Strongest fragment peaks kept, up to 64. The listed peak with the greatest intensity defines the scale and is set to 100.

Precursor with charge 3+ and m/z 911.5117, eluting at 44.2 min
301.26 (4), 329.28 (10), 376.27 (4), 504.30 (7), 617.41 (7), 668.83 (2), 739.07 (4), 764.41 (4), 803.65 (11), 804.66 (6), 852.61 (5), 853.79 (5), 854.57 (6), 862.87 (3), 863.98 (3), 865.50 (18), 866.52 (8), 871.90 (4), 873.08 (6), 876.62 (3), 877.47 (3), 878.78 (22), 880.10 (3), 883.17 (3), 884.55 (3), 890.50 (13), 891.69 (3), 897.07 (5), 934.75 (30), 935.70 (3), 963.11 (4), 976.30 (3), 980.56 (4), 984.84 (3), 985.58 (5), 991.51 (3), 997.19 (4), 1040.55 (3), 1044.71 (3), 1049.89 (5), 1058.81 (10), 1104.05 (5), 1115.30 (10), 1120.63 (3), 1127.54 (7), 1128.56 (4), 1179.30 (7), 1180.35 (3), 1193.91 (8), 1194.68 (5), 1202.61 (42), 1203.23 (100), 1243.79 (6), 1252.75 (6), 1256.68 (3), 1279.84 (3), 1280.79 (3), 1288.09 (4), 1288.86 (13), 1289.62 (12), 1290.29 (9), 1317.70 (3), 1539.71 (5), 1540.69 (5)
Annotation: y1 +K[TMT6plex] (376.27); y2 +Q (504.30); y3 +I (617.41); y4 +F (764.41); y5 +T (865.50); y6 +D (980.56); y7 +F (1127.54); y8 +E (1256.68); y18++ (1202.61); b1 +[TMT6plex]-V (329.28); b11++ (739.07); b12++ +E (803.65); b14++ +FD (934.75); b16++ +TF (1058.81); b17++ +I (1115.30); b18++ +Q (1179.30); a1 (301.26); y5 isotope (866.52); y7 isotope (1128.56)
First choice: [TMT6plex]-VPTVSRPYSFIEFDTFIQK[TMT6plex]
Chance of being right: 99%
Close rivals: nothing close
Modifications: a TMT 6/10/11-plex tag on the N-terminus and a TMT 6/10/11-plex tag on K19; Elemental formula: C124[13C]8H200N26[15N]2O34; Intensity explained: 37%; Bonds covered: 9 of 18; Source protein: Vesicle-trafficking protein SEC22b (SEC22B, O75396)

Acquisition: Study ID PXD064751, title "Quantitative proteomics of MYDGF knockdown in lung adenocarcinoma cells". Origin (species): Homo sapiens. Protein in TEABC, TCEP reduction, MMTS alkylation, trypsin digestion, TMT 6-plex labelling and pooling; SCX fractionation then nano reversed-phase C18 LC-MS/MS on an Orbitrap Fusion Lumos. The proteins underwent trypsin digestion. Instrument: Orbitrap Fusion Lumos, CID. Low-resolution MS/MS; allow 0.5 m/z on fragment masses.